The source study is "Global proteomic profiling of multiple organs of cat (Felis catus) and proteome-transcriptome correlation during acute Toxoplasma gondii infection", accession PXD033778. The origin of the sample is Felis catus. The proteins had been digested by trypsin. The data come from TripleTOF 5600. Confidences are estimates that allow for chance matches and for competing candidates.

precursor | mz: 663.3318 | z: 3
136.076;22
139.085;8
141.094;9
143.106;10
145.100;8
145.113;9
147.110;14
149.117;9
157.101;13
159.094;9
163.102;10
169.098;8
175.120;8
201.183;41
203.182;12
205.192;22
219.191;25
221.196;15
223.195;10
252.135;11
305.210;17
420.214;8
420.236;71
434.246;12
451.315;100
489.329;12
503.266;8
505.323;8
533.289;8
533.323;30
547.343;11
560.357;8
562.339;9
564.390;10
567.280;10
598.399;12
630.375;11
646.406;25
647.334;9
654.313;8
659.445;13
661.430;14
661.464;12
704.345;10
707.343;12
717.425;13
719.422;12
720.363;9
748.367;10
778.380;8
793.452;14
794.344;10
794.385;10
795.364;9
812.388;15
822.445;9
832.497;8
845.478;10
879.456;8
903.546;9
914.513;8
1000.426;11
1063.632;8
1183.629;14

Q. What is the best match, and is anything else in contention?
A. {"[iTRAQ8plex]-DM[Oxidation]SGTMGFNEFK[iTRAQ8plex]": "probable, 90%"}

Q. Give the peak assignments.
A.
whole tag: 305.210
b1: 420.236
y1: 451.315
b2: 567.280
b4-CH4SO: 647.334
b3: 654.313
b5: 812.388
b7: 1000.426

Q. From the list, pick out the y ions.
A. y1.

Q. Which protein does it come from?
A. EF-hand domain-containing protein (SRI, A0ABI7WBZ3), residues 134 to 145.

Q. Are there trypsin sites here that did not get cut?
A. Count: 0.

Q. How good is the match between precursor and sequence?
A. Calculated m/z 663.3286 implies an error of +4.8 ppm.